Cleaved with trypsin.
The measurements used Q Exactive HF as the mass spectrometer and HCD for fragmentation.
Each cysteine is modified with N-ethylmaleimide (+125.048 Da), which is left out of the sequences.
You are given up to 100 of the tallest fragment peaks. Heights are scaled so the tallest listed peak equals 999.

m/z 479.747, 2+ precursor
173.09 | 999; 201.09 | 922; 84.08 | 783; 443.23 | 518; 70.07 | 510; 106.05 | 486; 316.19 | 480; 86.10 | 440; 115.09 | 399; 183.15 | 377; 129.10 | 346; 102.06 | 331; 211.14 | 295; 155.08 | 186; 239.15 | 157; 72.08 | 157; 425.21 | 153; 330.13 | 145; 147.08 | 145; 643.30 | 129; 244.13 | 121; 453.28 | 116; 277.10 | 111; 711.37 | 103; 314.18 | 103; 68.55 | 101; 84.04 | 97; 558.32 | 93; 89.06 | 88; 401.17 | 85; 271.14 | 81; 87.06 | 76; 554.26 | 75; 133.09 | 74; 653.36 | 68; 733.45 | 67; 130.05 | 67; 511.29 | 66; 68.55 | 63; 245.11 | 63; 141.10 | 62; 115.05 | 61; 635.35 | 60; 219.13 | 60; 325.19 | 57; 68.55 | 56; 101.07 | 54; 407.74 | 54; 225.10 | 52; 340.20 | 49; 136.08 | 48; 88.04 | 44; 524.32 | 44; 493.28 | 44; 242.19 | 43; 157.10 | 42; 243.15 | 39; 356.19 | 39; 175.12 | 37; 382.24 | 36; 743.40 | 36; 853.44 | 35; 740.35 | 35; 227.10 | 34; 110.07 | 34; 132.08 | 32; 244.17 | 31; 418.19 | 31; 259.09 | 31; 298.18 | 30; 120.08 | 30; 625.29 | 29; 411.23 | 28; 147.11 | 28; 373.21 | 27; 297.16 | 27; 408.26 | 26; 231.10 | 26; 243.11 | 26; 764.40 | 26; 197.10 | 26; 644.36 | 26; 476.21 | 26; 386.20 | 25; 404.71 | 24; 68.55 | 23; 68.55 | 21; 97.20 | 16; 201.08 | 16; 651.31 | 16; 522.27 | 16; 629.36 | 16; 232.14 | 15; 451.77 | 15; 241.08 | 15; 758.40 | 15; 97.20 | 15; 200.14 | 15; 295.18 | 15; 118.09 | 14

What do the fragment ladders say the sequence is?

The precursor, m/z 479.747 with charge state 2+, has neutral mass 957.479 Da.

Start at 19.018 (water plus a proton) and follow the y series from the C-terminus:
y1 106.05: +87.03 = S
y2 219.13: +113.08 = L/I
y3 316.19: +97.06 = P
y ion 558.32: +242.13 = a gap that could be E + L/I, or K + N
y ion 629.36: +71.04 = A
y ion 758.40: +129.04 = E
Last y ion to whole peptide (MH+): 200.09 = a gap that could be A + E

The b ions, taken from the N-terminus, build up from a proton (1.007):
b2 201.09: +200.08 = a gap that could be A + E
b3 330.13: +129.04 = E
b4 401.17: +71.04 = A
b ion 643.30: +242.13 = a gap that could be E + L/I, or K + N
b ion 740.35: +97.05 = P
b ion 853.44: +113.09 = L/I
Taking water and the last b ion from MH+ leaves 87.04 = S

Sequence with mass gaps: [200.08]EA[242.13]PLS. Any L could be I.

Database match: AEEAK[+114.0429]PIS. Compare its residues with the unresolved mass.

200.08: AE, 200.080 by calculation
242.13: K[+114.0429], 242.138 by calculation
The whole peptide comes to 957.477 Da, against 957.479 measured.

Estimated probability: 99%
Identified fragments: P immonium (70.07) | E-H2O immonium (84.04) | L/I immonium (86.10) | y1-H2O (88.04) | E immonium (102.06) | y1 (106.05) | a2 (173.09) | b2 (201.09) | y2 (219.13) | y3-H2O (298.18) | y3 (316.19) | b3 (330.13) | b4 (401.17) | internal-AK[+114.0429]P (411.23) | internal-EAK[+114.0429]-H2O (425.21) | internal-EAK[+114.0429] (443.23) | internal-K[+114.0429]PI (453.28) | internal-AK[+114.0429]PI (524.32) | y4 (558.32) | b5-H2O (625.29) | y5 (629.36) | b5 (643.30) | b6 (740.35) | y6 (758.40) | b7 (853.44)